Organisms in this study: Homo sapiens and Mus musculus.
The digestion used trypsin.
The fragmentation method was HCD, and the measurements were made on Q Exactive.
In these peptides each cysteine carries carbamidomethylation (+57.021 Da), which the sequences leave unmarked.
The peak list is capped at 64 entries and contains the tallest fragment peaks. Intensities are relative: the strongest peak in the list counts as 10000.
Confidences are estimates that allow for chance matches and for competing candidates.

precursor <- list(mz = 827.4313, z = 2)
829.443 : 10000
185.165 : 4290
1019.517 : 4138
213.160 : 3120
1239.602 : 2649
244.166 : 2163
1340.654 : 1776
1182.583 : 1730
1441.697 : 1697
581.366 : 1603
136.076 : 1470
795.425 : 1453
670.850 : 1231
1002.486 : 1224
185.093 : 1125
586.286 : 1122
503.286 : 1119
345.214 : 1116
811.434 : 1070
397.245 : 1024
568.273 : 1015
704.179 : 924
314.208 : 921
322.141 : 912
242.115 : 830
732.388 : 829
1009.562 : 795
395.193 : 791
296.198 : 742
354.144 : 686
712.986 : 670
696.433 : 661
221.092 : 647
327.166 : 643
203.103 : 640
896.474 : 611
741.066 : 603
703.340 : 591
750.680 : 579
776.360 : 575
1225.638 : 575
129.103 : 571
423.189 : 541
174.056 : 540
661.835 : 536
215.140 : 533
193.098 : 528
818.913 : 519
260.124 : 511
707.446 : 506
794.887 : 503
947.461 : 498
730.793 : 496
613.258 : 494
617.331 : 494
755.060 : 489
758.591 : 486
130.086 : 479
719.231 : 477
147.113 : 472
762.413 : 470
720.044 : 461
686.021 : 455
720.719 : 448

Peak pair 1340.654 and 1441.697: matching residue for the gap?
Difference 101.043, in line with threonine (T) (residue mass 101.048).

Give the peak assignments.
ion	m/z
y1-H2O	129.10
y1-NH3	130.09
Imm-Y	136.08
y1	147.11
int TT-H2O	185.09
a2	185.17
int GY-CO	193.10
int TT	203.10
b2	213.16
int LT	215.14
int GY	221.09
int TTG-H2O	242.12
y2	244.17
int TTG	260.12
b3-H2O	296.20
b3	314.21
int TGY	322.14
int PTQ	327.17
y3	345.21
int YW[+3.9949]	354.14
b4-H2O	397.25
int TTGY	423.19
y5	503.29
int PTQSAT	586.29
b6-H2O	617.33
y7	732.39
y8-H2O	811.43
parent-NH3^2	818.91
y8	829.44
y9-NH3	1002.49
y9	1019.52
y10	1182.58
y11	1239.60
y12	1340.65
y13	1441.70

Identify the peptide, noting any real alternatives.
VLTTGYW[+3.9949]PTQSATPK (confidence 90%)

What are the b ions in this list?
b2 and b3.